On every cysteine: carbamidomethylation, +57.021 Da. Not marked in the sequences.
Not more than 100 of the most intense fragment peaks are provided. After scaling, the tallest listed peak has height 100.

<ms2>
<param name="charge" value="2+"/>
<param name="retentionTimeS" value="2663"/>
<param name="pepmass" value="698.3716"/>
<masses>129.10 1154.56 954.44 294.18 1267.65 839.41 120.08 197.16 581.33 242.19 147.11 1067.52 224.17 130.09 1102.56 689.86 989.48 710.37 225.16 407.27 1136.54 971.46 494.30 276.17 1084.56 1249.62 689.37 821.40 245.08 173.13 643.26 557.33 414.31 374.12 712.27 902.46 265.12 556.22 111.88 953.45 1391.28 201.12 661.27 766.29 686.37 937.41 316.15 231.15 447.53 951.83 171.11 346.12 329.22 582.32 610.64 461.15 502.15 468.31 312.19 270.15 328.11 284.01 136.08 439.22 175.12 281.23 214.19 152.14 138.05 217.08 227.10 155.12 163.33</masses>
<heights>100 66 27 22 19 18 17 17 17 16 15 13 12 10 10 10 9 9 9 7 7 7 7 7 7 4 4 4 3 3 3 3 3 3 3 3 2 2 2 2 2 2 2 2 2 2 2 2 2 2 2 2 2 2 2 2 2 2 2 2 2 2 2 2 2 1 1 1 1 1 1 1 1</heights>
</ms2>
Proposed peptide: KLSLDEESSLFK
Confidence: secure, 99%
Precursor mass error: -0.5 ppm; Matched intensity: 87%; Backbone bonds with an ion: 11 of 11; Protein: Trafficking kinesin-binding protein 2 (TRAK2, O60296); Location: 385-396; Protein's organism: Homo sapiens; Order not shown by the fragments: none
Fragment annotation: 147.11: y1 | 294.18: y2 | 407.27: y3 | 494.30: y4 | 581.33: y5 | 710.37: y6 | 839.41: y7 | 954.44: y8 | 1067.52: y9 | 1154.56: y10 | 1267.65: y11 | 242.19: b2 | 329.22: b3 | 557.33: b5 | 686.37: b6 | 902.46: b8 | 989.48: b9 | 1102.56: b10 | 1249.62: b11 | 129.10: y1-18 | 130.09: y1-17 | 276.17: y2-18 | 821.40: y7-18 | 937.41: y8-17 | 1136.54: y10-18 | 224.17: b2-18 | 225.16: b2-17 | 312.19: b3-17 | 971.46: b9-18 | 1084.56: b10-18 | 214.19: a2 | 689.37: p-18^2 | 689.86: p-17^2 | 173.13: int LS-28 | 201.12: int LS | 217.08: int ES | 245.08: int DE | 316.15: int SLD | 328.11: int EES-18 | 346.12: int EES | 374.12: int DEE | 461.15: int DEES | 120.08: immonium F

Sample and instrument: organism=Homo sapiens. Proteolysis was carried out with trypsin. Fragmentation | HCD.